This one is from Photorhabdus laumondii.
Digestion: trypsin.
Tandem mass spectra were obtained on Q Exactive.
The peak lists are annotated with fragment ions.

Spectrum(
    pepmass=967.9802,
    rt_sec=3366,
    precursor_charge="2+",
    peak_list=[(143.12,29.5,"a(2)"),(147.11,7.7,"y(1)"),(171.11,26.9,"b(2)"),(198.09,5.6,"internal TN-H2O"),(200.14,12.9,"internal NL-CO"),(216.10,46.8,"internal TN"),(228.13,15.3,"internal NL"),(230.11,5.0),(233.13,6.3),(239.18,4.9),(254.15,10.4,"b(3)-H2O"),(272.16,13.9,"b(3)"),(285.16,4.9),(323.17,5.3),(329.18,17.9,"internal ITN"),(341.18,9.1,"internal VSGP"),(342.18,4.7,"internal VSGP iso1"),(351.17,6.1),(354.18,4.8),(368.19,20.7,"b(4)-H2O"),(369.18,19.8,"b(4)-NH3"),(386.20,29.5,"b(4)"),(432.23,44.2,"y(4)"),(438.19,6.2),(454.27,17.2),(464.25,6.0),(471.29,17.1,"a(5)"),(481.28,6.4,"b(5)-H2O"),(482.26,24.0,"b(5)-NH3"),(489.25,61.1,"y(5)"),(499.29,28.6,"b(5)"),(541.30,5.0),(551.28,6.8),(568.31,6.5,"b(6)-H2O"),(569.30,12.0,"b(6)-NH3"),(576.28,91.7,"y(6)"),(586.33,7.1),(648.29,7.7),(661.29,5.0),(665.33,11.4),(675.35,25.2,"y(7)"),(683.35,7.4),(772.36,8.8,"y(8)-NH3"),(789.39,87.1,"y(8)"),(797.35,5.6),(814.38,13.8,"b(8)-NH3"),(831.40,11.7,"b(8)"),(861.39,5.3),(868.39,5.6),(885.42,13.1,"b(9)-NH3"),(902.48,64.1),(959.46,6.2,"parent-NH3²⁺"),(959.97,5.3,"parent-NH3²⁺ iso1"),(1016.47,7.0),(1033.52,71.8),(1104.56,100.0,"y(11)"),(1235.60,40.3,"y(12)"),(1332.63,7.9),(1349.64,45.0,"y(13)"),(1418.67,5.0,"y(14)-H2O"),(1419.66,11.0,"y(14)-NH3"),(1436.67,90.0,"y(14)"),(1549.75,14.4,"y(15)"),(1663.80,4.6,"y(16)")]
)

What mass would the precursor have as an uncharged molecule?
The m/z less the proton mass (1.00728), all multiplied by 2, is 1933.946 Da.

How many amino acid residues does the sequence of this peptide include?
19 residues in total.

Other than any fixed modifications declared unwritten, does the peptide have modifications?
Modifications to report: none.

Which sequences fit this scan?
1. GITNLSNMAMINVSGPGMK, 0.99

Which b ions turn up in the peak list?
b2, b3, b4, b5 and b8.

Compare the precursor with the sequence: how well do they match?
Theory gives m/z 967.9785; the error is then +1.8 ppm.

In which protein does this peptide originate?
Bifunctional aspartokinase/homoserine dehydrogenase (thrA, A0A6L9JP66), residues 308 to 326.

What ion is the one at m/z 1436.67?
At m/z 1436.67 the ion is y(14), which denotes the last 14 residues (SNMAMINVSGPGMK), charge 1+.